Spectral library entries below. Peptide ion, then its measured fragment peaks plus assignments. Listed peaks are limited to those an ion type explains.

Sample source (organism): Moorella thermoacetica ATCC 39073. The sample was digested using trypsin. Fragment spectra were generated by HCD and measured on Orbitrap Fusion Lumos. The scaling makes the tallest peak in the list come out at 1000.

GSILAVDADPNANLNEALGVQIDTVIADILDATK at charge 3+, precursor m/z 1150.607
129.102[234] [y1-H2O] 185.128[149] [int(LA)] 228.135[158] [int(NL)] 240.134[550] [b3-H2O]
242.150[135] [int(QI)] 244.093[172] [int(NE)] 248.161[145] [y2] 258.144[306] [b3]
285.156[238] [int(GVQ)] 300.157[205] [int(IAD)] 315.131[154] [int(NEA)] 319.199[279] [y3]
357.177[194] [int(LNE)] 371.231[256] [b4] 397.183[160] [int(PNAN)] 414.271[169] [a5]
424.255[369] [b5-H2O] 434.226[466] [y4] 442.267[486] [b5] 510.268[220] [int(PNANL)]
523.323[328] [b6-H2O] 541.340[269] [b6] 547.310[317] [y5] 638.352[137] [b7-H2O]
660.397[433] [y6] 727.402[184] [b8] 775.419[534] [y7] 846.462[698] [y8]
959.543[1000] [y9] 1058.626[264] [y10] 1159.663[423] [y11] 1274.685[972] [y12]
1387.773[546] [y13] 1498.803[254] [y14-NH3] 1515.822[546] [y14] 1671.922[315] [y16]
ID confidence: firm, 99%

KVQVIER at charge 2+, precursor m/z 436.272
158.093[232] [y1-NH3] 175.119[1000] [y1] 417.250[66] [y3] 498.305[59] [y4-H2O]
516.315[97] [y4] 626.363[58] [y5-H2O] 627.347[281] [y5-NH3] 644.373[283] [y5]
726.416[43] [y6-NH3] 743.443[207] [y6]
ID confidence: firm, 99%

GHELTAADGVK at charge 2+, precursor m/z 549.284
110.071[85] [immonium H] 129.102[168] [y1-H2O] 130.087[142] [y1-NH3] 147.113[272] [y1]
167.093[303] [a2] 195.088[1000] [b2] 244.093[64] [int(ADG)] 246.181[62] [y2]
267.111[39] [int(HE)] 303.202[346] [y3] 306.120[109] [b3-H2O] 324.130[494] [b3]
326.173[42] [int(ELT-H2O)] 344.182[25] [int(ELT)] 359.160[32] [int(TAAD)] 418.230[127] [y4]
437.216[73] [b4] 472.238[26] [y5-NH3] 489.269[127] [y5] 520.773[118] [y10^2]
538.265[41] [b5] 560.302[108] [y6] 591.290[26] [b6-H2O] 609.302[52] [b6]
661.354[258] [y7] 680.337[49] [b7] 774.436[347] [y8] 795.365[57] [b8]
834.376[38] [b9-H2O] 852.386[97] [b9] 885.461[114] [y9-H2O] 903.478[492] [y9]
ID confidence: firm, 99%

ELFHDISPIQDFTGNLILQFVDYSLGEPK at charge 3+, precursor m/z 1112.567
110.072[170] [immonium H] 120.081[334] [immonium F] 129.103[147] [y1-H2O] 136.076[105] [immonium Y]
147.113[106] [y1] 183.149[167] [int(PI-CO)] 211.144[105] [int(PI)] 226.155[189] [y2-H2O]
242.150[239] [int(IQ)] 243.133[114] [b2] 244.093[182] [int(QD)] 244.166[1000] [y2]
253.092[113] [int(HD)] 273.121[155] [int(TGN)] 300.156[138] [int(LGE)] 339.203[180] [int(PIQ)]
355.196[236] [y3-H2O] 400.162[109] [int(FHD)] 430.230[379] [y4] 513.245[109] [int(LFHD)]
527.262[198] [b4] 543.318[271] [y5] 624.279[271] [b5-H2O] 630.348[401] [y6]
642.290[499] [b5] 737.360[234] [b6-H2O] 755.374[605] [b6] 772.369[130] [b13^2]
793.407[495] [y7] 824.395[568] [b7-H2O] 842.406[864] [b7] 905.446[200] [b16-H2O^2]
908.437[572] [y8] 914.448[501] [b16^2] 939.459[122] [b8] 1007.506[536] [y9]
1034.528[149] [b9-H2O] 1052.544[529] [b9] 1154.571[739] [y10] 1180.603[326] [b10]
1265.608[308] [y11-NH3] 1282.634[484] [y11] 1295.630[365] [b11] 1395.716[867] [y12]
1442.704[168] [b12] 1508.806[399] [y13]
ID confidence: firm, 99%